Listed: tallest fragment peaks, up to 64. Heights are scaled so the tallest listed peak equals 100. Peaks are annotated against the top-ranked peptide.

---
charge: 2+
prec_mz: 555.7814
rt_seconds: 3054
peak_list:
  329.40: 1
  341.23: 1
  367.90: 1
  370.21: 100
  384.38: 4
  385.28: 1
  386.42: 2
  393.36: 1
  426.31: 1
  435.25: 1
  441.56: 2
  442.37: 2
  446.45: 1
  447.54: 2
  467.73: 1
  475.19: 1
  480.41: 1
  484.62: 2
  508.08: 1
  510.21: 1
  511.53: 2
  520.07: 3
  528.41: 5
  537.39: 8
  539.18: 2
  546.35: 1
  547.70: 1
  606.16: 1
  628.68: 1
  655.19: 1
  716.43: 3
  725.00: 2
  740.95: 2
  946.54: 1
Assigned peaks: b6 716.43
Best candidate: VLQDFLDNF (confidence 0.65)
Neutral mass: 1109.548 Da

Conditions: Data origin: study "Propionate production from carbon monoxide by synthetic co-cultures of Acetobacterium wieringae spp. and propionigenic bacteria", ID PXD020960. The study covers Acetobacterium wieringae and Anaerotignum neopropionicum DSM 3847. The sample: strain: Acetobacterium wieringae strain JM + Anaerotignum neopropionicum DSM 3847; material: cell pellet; treatment: carbon monoxide with 20 mM acetate; medium: basal medium with 1 mM formate, 0.1 g/L yeast extract, 20 mM acetate, CO/N2/CO2 (50:30:20) headspace; time: day 15; extract: SDS lysate, in-gel trypsin digest; fraction: gel slice 2. Proteins were cut into peptides with trypsin. Acquisition: CID on LTQ Orbitrap. Expect fragment mass errors of up to 0.5 m/z.